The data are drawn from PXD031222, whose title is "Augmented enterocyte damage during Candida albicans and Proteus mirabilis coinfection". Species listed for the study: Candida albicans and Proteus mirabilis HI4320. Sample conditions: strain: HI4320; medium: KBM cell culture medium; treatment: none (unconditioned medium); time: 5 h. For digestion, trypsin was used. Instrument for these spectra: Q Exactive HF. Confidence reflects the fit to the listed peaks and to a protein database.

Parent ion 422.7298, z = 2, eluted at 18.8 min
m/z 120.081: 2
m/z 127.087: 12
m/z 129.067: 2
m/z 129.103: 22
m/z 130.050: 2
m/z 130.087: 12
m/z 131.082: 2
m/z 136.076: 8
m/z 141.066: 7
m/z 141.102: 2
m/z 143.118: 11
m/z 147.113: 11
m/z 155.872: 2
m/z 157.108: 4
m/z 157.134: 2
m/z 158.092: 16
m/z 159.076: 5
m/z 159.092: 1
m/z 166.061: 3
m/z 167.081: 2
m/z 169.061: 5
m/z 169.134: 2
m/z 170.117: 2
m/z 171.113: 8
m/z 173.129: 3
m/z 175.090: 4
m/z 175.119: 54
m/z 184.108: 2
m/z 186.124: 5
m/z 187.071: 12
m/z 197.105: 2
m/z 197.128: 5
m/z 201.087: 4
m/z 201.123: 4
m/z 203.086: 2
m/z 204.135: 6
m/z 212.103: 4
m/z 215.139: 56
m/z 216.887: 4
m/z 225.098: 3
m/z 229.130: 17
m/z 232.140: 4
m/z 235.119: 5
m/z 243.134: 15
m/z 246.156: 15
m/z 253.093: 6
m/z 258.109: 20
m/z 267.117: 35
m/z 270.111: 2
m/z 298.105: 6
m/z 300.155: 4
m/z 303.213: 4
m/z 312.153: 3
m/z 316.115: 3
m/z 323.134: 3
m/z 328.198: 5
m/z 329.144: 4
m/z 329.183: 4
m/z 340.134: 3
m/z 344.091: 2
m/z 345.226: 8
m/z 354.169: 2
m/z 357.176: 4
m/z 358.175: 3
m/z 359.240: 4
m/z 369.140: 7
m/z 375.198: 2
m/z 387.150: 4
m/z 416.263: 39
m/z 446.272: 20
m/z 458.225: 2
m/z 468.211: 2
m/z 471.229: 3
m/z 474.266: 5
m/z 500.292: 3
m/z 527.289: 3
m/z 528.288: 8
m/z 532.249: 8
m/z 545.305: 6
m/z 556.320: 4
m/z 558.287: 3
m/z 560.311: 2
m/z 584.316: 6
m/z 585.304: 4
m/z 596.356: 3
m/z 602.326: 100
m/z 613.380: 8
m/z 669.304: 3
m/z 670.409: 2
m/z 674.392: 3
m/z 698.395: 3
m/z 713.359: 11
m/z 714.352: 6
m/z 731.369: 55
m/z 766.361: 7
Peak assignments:
175.119: y1 +R
246.156: y2 +A
345.226: y3 +V
416.263: y4 +A
545.305: y5 +E
602.326: y6 +G
731.369: y7 +E
243.134: b2 +IE
300.155: b3 +G
157.108: y1-H2O
158.092: y1-NH3
229.130: y2-NH3
328.198: y3-NH3
527.289: y5-H2O
584.316: y6-H2O
585.304: y6-NH3
713.359: y7-H2O
215.139: a2
143.118: internal AV-CO
159.076: internal EG-CO
169.061: internal EG-H2O
171.113: internal AV
187.071: internal EG
201.087: internal EA
258.109: internal GEA
298.105: internal EGE-H2O
316.115: internal EGE
357.176: internal GEAV
387.150: internal EGEA
Best hit: IEGEAVAR
Posterior probability: 99%
Modifications: none
Elemental formula: C35H61N11O13
Matched intensity: 60%
Backbone bonds with an ion: 7 of 7
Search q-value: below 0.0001
Species: Proteus mirabilis
Measured neutral mass: 843.445 Da
Order not shown by the fragments: none